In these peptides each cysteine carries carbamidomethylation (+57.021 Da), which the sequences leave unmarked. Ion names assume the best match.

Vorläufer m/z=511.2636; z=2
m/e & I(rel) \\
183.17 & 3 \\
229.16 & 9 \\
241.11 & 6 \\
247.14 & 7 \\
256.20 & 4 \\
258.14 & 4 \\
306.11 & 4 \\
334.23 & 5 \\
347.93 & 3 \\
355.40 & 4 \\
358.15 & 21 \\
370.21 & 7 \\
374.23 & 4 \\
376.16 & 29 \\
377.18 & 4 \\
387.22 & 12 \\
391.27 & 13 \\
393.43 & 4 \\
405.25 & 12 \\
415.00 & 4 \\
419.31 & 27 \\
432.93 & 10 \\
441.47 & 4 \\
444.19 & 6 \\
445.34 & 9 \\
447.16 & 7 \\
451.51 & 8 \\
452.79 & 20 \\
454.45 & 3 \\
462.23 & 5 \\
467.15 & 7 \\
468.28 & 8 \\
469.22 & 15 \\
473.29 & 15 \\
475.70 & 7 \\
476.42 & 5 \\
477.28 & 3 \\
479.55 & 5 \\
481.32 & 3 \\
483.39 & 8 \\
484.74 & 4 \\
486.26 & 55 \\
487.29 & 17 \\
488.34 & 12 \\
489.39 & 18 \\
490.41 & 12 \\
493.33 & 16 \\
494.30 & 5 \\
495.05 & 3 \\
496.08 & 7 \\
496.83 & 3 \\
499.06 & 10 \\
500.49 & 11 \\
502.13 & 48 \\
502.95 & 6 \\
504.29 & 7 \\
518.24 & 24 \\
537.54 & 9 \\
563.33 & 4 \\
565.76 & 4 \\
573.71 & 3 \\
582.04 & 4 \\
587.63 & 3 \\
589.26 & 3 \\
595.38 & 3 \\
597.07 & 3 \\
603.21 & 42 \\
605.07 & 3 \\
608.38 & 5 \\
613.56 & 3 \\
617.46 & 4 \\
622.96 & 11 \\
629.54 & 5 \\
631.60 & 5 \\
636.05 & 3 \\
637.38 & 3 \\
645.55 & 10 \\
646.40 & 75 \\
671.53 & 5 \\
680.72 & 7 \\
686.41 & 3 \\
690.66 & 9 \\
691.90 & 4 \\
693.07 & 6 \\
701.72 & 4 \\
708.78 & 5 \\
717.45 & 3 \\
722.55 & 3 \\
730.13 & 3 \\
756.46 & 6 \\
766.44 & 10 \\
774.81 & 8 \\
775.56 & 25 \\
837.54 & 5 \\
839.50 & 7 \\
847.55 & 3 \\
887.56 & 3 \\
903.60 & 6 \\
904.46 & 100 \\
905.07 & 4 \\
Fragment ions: {"y2": 247.14, "y3": 376.16, "y4": 504.29, "y5": 603.21, "y6": 766.44, "b3": 256.20, "b4": 419.31, "b5": 518.24, "b6": 646.40, "b7": 775.56, "b8": 904.46, "y2-H2O": 229.16, "y3-H2O": 358.15, "a4": 391.27, "prec-H2O++": 502.13, "y3 M+1": 377.18}
Candidate: LAAYVQEEV - 99%
Monoisotopic mass: 1020.5128 Da; Error: -0.1 ppm; Intensity explained: 43%; Bond coverage: 6 of 8; Protein match: HPr-like protein Crh (crh, O06976); Position in protein: 77-85; Organism: Bacillus subtilis; Residues the ladder does not order: L1-A3

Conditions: The analysed material came from Bacillus subtilis subsp. subtilis str. 168. Sample conditions: strain: 168 trp+; material: cells; extract: Lys-C digest; method: LTQ Orbitrap Elite, CID. Peptides were fragmented with CID. Fragment m/z values are accurate only to about 0.5.